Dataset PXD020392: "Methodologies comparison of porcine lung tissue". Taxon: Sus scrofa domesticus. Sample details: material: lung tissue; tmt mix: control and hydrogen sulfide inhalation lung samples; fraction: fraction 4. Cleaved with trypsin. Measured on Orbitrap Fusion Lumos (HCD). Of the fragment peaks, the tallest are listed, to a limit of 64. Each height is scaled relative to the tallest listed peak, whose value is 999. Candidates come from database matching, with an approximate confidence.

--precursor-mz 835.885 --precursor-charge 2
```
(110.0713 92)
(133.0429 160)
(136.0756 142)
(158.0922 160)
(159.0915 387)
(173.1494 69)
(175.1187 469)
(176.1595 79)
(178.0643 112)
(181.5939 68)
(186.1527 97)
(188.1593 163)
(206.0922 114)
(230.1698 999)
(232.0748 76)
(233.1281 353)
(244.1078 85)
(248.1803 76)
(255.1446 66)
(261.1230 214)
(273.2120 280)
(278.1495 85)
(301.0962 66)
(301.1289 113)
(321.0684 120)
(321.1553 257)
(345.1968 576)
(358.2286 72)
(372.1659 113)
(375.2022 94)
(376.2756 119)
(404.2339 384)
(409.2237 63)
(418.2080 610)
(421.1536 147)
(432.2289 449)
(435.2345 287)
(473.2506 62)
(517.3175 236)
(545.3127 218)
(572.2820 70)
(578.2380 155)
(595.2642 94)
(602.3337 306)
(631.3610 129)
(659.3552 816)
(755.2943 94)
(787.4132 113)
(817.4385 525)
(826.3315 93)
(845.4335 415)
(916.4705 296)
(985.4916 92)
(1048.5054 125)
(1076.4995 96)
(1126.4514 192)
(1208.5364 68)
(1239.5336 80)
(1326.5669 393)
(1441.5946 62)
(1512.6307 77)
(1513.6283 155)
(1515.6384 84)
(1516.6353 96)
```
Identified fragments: y1 175.1187; y3 435.2345; y4 595.2642; y5 755.2943; y6 826.3315; y9 1126.4514; y10 1239.5336; y11 1326.5669; b1 345.1968; b2 432.2289; b3 545.3127; b4 602.3337; b5 659.3552; b6 845.4335; b7 916.4705; b8 1076.4995; y1-NH3 158.0922; y2-NH3 321.1553; y3-NH3 418.2080; y4-NH3 578.2380; a2 404.2339; a3 517.3175; a5 631.3610; a6 817.4385; a8 1048.5054; int AC[+57.0215] 232.0748; int PY-CO 233.1281; int GW 244.1078; int PY 261.1230; int GGW 301.1289; int C[+57.0215]C[+57.0215] 321.0684; int GGWA 372.1659; int C[+57.0215]PY 421.1536; imm. C(cam) 133.0429; imm. Y 136.0756; imm. W 159.0915; cleaved tag 230.1698
Ranked matches:
1. [+229.1629]-DSLGGWAC[+57.0215]C[+57.0215]PYR [secure, 99%]
Modified residues: a TMT 6/10/11-plex tag on the N-terminus, carbamidomethylation on C8 and carbamidomethylation on C9 | Molecular formula: C69[13C]4H108N19[15N]O21S2 | Monoisotopic mass: 1669.7544 Da | Explained intensity: 80% | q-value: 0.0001